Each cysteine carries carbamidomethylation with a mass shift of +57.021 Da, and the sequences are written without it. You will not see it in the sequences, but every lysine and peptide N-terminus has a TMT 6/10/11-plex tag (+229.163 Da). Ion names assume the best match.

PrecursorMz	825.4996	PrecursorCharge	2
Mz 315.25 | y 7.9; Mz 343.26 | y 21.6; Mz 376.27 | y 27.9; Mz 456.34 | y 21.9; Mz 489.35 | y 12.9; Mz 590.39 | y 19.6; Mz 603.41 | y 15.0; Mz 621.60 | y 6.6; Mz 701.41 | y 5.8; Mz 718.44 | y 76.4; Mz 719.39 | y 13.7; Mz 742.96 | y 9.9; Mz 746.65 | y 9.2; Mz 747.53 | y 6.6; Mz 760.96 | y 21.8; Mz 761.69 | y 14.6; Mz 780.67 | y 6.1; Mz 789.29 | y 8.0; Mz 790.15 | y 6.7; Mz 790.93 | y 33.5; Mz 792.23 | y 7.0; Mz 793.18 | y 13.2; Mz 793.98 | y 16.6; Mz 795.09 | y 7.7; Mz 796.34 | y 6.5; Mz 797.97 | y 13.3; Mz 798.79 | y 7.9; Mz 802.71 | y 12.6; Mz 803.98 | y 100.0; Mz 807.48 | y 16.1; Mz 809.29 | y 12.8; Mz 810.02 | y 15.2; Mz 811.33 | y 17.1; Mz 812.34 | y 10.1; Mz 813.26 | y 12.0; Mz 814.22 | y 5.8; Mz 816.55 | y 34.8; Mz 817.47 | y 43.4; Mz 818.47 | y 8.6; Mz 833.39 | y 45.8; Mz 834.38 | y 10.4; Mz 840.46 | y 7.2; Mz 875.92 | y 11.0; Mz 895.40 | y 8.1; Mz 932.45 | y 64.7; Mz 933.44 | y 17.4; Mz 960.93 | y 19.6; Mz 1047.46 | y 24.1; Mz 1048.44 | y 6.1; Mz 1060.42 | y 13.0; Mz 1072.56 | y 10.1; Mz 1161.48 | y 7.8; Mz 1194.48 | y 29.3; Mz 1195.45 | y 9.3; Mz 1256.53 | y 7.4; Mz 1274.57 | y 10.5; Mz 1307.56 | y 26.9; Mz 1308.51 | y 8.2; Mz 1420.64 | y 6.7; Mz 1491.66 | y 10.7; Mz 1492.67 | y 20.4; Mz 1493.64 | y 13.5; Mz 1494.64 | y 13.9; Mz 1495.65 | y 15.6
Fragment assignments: {"y1": 376.27, "y2": 489.35, "y3": 603.41, "y4 or b2": 718.44, "p-18^2": 816.55, "y5": 817.47, "y5 iso1": 818.47, "b3": 833.39, "b3 iso1": 834.38, "y6": 932.45, "y6 iso1": 933.44, "b5": 1047.46, "b5 iso1": 1048.44, "b6": 1161.48, "b7-18": 1256.53, "b7": 1274.57}
Top candidate: MKDVDNLK
Match confidence: almost certain, 99%
Competing matches: none
PTMs: only the fixed ones
Molecular formula: C64[13C]12H131N14[15N]3O20S
Matched intensity: 37%
Bonds covered: 5 of 7
Protein: UBX domain-containing protein 2A (UBXN2A, P68543)
Residues: 1-8
Species: Homo sapiens
Measured neutral mass: 1648.985 Da

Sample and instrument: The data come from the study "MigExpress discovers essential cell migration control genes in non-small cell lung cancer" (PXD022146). Source species: Homo sapiens. Urea lysis, in-solution tryptic digestion, SepPAK cleanup, TMT10plex labelling, trimodal mixed-mode fractionation into 32 fractions; DDA multi-notch MS3 on Orbitrap Fusion Lumos, 1 h gradient per fraction. Sample conditions: material: cultured cells (cell lysate); medium: RPMI with 10% FBS. Digestion: trypsin. MS2 spectra: CID, acquired on Orbitrap Fusion Lumos. The fragment scans are low resolution (about ±0.5 m/z).